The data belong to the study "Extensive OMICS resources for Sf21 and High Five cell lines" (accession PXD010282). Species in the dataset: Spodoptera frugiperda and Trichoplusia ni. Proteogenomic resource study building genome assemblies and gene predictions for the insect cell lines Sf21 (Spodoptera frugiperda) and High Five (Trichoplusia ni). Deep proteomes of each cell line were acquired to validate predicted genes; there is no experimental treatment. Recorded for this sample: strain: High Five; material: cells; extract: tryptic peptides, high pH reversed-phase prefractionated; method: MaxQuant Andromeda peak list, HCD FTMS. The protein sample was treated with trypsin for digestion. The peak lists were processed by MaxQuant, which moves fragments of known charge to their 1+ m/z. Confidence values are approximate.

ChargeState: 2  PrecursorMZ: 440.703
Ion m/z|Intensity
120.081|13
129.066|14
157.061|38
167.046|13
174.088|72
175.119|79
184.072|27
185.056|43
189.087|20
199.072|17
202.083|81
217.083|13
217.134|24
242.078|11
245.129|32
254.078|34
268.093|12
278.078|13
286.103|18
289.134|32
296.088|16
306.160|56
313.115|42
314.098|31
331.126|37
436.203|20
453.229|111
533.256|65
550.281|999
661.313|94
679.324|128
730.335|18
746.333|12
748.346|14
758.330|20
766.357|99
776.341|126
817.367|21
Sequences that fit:
1. NSEPFMR [99%]
Mods: none
Calculated monoisotopic mass: 879.3909 Da
Matched intensity: 85%
Bonds covered: 6 of 6
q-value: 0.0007
Neutral mass: 879.391 Da
Order not shown by the fragments: none
Annotated peaks:
  120.081 immonium F
  174.088 a(2)
  175.119 y(1)
  184.072 b(2)-H2O
  185.056 b(2)-NH3
  189.087 int SE-CO
  199.072 int SE-H2O
  202.083 b(2)
  217.083 int SE
  217.134 int PF-CO
  245.129 int PF
  289.134 y(2)-NH3
  306.160 y(2)
  313.115 b(3)-H2O
  314.098 b(3)-NH3
  331.126 b(3)
  436.203 y(3)-NH3
  453.229 y(3)
  533.256 y(4)-NH3
  550.281 y(4)
  661.313 y(5)-H2O
  679.324 y(5)
  748.346 y(6)-H2O
  766.357 y(6)